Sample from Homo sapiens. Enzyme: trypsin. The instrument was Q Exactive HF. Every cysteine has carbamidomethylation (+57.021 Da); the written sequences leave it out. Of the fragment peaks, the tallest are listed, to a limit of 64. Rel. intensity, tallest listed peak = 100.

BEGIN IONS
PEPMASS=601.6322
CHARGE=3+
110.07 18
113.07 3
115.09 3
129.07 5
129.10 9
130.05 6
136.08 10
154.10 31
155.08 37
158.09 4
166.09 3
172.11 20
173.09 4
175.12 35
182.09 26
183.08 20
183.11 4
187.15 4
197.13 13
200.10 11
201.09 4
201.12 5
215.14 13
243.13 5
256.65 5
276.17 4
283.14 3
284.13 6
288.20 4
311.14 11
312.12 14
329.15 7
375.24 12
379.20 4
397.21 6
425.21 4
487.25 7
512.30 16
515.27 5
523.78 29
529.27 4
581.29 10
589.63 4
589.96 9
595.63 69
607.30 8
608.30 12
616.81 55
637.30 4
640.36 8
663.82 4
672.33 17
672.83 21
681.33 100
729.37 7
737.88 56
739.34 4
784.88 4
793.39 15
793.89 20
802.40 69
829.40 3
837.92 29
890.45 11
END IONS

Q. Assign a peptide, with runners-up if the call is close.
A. QAEIEADRSYQHSLR (0.99)

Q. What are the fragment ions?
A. 110.07 (imm. H), 136.08 (imm. Y), 158.09 (y1-NH3), 172.11 (a2), 173.09 (internal AE-CO), 175.12 (y1), 182.09 (b2-H2O), 183.08 (b2-NH3), 183.11 (internal SL-H2O), 200.10 (b2), 201.09 (internal AE), 201.12 (internal SL), 215.14 (internal EI-CO), 243.13 (internal EI), 256.65 (y4++), 288.20 (y2), 311.14 (b3-H2O), 312.12 (b3-NH3), 329.15 (b3), 375.24 (y3), 425.21 (b4-NH3), 512.30 (y4), 515.27 (y8-NH3++), 523.78 (y8++), 581.29 (y9++), 595.63 (parent-H2O+++), 608.30 (y10-NH3++), 616.81 (y10++), 637.30 (b11-H2O++), 640.36 (y5), 672.33 (y11-H2O++), 672.83 (y11-NH3++), 681.33 (y11++), 729.37 (y12-NH3++), 737.88 (y12++), 793.39 (y13-H2O++), 793.89 (y13-NH3++), 802.40 (y13++), 829.40 (y14-NH3++), 837.92 (y14++), 890.45 (y7)

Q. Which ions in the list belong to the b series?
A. b2 and b3.

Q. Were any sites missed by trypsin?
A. Cleavage did not occur after R8; the total is 1.

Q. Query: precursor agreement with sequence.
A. Theoretical m/z = 601.6309, thus error = +2.2 ppm.